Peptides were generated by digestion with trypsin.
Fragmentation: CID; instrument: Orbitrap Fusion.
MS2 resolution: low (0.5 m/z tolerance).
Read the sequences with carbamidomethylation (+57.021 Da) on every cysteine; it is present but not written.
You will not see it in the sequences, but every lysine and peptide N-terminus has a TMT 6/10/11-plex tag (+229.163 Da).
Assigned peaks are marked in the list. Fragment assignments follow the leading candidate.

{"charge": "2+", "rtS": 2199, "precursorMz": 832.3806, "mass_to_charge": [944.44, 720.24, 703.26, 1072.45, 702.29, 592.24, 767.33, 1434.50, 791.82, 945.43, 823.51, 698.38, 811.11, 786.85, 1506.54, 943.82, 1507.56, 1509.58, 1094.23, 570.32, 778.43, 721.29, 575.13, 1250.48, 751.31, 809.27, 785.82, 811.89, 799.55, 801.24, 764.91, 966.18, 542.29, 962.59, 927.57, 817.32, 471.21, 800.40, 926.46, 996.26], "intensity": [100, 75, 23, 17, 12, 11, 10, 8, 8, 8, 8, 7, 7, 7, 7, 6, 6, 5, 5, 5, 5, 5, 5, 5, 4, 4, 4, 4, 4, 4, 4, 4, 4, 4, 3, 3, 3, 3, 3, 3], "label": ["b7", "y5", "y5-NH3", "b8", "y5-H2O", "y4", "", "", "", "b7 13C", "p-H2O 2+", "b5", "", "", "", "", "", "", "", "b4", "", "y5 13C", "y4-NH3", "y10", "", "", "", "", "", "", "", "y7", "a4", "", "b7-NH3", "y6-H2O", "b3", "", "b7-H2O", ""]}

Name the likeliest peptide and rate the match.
{"PSGVQMDQPCCR": "99%"}

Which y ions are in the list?
y4, y5, y7 and y10.

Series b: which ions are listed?
b3, b4, b5, b7 and b8.